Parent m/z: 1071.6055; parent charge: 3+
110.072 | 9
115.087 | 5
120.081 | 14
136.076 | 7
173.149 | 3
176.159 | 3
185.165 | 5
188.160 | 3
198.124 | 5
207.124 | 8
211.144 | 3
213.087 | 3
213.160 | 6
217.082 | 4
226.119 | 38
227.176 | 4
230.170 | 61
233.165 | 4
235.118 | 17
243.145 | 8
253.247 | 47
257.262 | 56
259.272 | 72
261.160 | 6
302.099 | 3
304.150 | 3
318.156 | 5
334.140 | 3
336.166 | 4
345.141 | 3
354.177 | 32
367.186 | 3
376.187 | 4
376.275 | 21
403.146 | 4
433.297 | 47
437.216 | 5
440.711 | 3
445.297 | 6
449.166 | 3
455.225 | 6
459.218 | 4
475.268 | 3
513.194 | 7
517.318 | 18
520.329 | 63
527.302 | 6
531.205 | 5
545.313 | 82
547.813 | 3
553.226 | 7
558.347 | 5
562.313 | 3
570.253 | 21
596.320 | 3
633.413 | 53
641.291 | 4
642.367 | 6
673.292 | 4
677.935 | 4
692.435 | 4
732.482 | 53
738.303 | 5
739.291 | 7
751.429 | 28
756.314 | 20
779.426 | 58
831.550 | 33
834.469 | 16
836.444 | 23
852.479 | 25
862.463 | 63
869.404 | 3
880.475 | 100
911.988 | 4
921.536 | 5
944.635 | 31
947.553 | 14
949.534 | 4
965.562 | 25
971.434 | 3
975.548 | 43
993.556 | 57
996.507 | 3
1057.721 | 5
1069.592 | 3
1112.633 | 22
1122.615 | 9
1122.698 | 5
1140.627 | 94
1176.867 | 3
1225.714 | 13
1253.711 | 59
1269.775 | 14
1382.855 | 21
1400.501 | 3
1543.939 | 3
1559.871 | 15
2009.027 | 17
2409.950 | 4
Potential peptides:
1) [+229.1629]-SK[+100.0160]PHTIFLPQQTDADFILVVLSGK[+229.1629]: probable
Modifications: a TMT 6/10/11-plex tag on the N-terminus, succinylation on K2 and a TMT 6/10/11-plex tag on K24; Molecular formula: C143[13C]8H240N32[15N]2O42; Backbone bonds with an ion: 17 of 23; Observed mass: 3211.795 Da; Order not fixed by the main ion series: S1-K2, P9-D13, A14-D15
Labelled peaks: 110.072 (immonium H); 120.081 (immonium F); 185.165 (int. LV-CO); 198.124 (int. PQ-CO); 207.124 (int. PH-CO); 211.144 (int. LP); 213.160 (int. LV); 217.082 (int. TD); 226.119 (int. PQ); 227.176 (int. IL); 230.170 (cleaved tag); 233.165 (int. IF-CO); 235.118 (int. PH); 261.160 (int. IF); 302.099 (int. DAD); 318.156 (int. PHT-H2O); 334.140 (int. ADF); 336.166 (int. PHT); 345.141 (int. QTD); 354.177 (int. PQQ); 376.187 (int. DFI); 376.275 (y1); 403.146 (int. TDAD); 433.297 (y2); 449.166 (int. DADF); 455.225 (int. PQQT); 517.318 (a2); 520.329 (y3); 527.302 (b2-H2O); 545.313 (b2); 570.253 (int. PQQTD); 596.320 (int. PHTIF); 633.413 (y4); 641.291 (int. PQQTDA); 642.367 (b3); 732.482 (y5); 751.429 (a4); 779.426 (b4); 831.550 (y6); 852.479 (a5); 862.463 (b5-H2O); 880.475 (b5); 911.988 (b13++); 944.635 (y7); 965.562 (a6); 975.548 (b6-H2O); 993.556 (b6); 996.507 (b15-NH3++); 1057.721 (y8); 1112.633 (a7); 1122.615 (b7-H2O); 1140.627 (b7); 1225.714 (a8); 1253.711 (b8); 2009.027 (b15)

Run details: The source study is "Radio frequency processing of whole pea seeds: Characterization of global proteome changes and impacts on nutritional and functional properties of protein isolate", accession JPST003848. The sample was taken from Lathyrus oleraceus subsp. oleraceus. Conditions of this sample: material: seed protein isolate. Proteolysis was carried out with trypsin. Mass spectrometer: Q Exactive.